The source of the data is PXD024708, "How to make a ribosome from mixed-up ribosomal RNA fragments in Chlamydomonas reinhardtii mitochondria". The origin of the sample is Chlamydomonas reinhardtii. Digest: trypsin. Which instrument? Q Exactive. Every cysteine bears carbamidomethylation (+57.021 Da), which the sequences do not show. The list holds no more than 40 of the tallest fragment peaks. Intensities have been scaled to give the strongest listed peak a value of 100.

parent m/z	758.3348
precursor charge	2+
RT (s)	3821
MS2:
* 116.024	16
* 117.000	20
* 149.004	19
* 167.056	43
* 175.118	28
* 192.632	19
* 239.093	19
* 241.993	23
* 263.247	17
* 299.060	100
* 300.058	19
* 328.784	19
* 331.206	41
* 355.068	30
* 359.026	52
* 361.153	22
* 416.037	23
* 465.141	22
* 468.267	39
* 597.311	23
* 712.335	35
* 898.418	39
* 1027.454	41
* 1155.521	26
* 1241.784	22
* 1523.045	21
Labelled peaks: y1 (175.118), y3 (331.206), y4 (468.267), y5 (597.311), y6 (712.335), y7 (898.418), y8 (1027.454), y9 (1155.521), b4 (361.153)
First choice: AGMTQEWDEHGVR (prob. 0.99)
Error: -1.4 ppm; Backbone bonds with an ion: 8 of 12; Observed mass: 1514.655 Da; Residues whose order the peaks leave open: A1-T4, G11-V12